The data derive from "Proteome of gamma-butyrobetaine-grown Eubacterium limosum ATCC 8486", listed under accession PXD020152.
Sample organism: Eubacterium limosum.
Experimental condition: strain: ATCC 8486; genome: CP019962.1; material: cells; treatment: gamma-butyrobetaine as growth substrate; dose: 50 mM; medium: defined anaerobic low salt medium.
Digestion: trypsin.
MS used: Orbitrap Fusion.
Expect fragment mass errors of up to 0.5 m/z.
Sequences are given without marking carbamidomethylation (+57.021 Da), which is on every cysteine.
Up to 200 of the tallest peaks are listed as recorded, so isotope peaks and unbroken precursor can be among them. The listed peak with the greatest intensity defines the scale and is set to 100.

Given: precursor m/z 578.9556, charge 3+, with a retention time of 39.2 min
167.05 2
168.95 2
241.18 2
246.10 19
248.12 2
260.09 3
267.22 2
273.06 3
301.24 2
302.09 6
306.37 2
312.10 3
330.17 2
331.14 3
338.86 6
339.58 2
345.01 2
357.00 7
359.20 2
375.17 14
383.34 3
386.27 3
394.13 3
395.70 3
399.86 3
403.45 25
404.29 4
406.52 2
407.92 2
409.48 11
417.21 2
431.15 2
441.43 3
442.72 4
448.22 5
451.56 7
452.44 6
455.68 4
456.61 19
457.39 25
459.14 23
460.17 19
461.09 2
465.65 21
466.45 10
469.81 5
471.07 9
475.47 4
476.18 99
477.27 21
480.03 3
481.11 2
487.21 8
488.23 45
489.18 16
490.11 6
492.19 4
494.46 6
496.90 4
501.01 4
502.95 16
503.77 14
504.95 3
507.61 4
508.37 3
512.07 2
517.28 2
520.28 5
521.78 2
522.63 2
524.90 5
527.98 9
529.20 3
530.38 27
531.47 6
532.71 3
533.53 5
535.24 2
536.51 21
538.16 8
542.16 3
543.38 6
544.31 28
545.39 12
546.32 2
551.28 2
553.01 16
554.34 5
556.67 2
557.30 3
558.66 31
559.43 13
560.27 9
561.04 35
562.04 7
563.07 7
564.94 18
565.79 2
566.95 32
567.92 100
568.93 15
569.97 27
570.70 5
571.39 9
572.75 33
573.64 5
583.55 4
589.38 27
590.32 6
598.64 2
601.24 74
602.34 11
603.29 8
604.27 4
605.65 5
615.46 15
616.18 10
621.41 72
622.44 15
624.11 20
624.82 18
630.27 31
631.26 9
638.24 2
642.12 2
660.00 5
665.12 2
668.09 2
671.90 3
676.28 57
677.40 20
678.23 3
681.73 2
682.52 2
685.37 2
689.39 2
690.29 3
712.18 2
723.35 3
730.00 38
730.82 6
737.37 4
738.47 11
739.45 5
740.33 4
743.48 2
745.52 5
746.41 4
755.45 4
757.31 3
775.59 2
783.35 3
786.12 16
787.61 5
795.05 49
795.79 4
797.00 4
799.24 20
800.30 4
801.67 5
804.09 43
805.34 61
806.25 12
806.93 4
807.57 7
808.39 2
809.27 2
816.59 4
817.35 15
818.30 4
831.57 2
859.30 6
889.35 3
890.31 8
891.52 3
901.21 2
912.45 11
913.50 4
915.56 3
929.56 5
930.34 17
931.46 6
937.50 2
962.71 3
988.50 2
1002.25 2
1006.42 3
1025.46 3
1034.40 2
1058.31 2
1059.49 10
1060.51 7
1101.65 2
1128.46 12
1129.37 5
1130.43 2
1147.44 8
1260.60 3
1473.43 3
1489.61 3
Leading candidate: GAMDIIESIESLN(deam)DVK
ID confidence: 95%
Modifications: deamidation on N13 | Formula: C73H123N17O29S | Calculated mass: 1733.8393 Da | Explained intensity: 51% | Backbone bonds with an ion: 12 of 15 | Protein: NAD(P)H-dependent oxidoreductase subunit E (B2M23_19315, A0AAC9QXI3) | Location: 18-33 | Order not shown by the fragments: G1-A2, E7-S8, N13-D14
Peak assignments:
y10++ 567.92
y4 476.18
b6 601.24
b12-H2O++ 621.41
y7 805.34
y6 676.28
b15++ 795.05
b5 488.23
y14++ 804.09
b12++ 630.27
b10++ 530.38
y5 589.38
y7++ 403.45
y4-NH3 459.14
y4 M+1 477.27
b9++ 465.65
y6 M+1 677.40
y2 246.10
y11++ 624.82
b11-H2O++ 564.94
b9 930.34
b5 M+1 489.18
y11-H2O++ 615.46
b8 817.35
b4 375.17
b11-H2O 1128.46
y7 M+1 806.25
b6 M+1 602.34
b8++ 409.48
y13++ 738.47
b9-H2O 912.45
b10 1059.49
b10 M+1 1060.51
y5 M+1 590.32
b9 M+1 931.46
b11-H2O M+1 1129.37
b9-H2O M+1 913.50
b8 M+1 818.30
b3 260.09
b14 1489.61